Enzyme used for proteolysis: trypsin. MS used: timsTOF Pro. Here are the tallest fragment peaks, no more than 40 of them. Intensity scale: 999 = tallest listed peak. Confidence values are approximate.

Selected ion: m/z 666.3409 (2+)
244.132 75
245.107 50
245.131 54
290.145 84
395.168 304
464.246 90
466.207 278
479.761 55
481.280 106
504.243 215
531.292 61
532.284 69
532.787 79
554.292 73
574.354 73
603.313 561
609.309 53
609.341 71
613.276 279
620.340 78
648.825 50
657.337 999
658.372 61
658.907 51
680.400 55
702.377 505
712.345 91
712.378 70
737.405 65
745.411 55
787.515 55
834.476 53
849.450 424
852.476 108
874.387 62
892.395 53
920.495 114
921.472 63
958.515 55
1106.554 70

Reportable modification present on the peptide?
No reportable modification.

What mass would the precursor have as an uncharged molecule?
1330.667 Da, i.e. (m/z − 1.00728) × 2.

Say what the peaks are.
y2 +DR at 290.15, y4 +VD at 504.24, y5 +V at 603.31, y6 +V at 702.38, y7 +F at 849.45, y8 +A at 920.50, y9 +W at 1106.55, b3-NH3 at 395.17, b4-NH3 at 466.21, b5-NH3 at 613.28, b6-NH3 at 712.35, precursor-H2O++ at 657.34

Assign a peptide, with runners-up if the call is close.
{"QPWAFVVVDDR": "99%"}

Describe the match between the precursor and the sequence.
The theoretical value, m/z 666.3408, yields a relative error of +0.2 ppm.

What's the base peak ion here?
The ion precursor-H2O++ accounts for m/z 657.337: the whole peptide after loss of water.

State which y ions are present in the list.
y2, y4, y5, y6, y7, y8 and y9.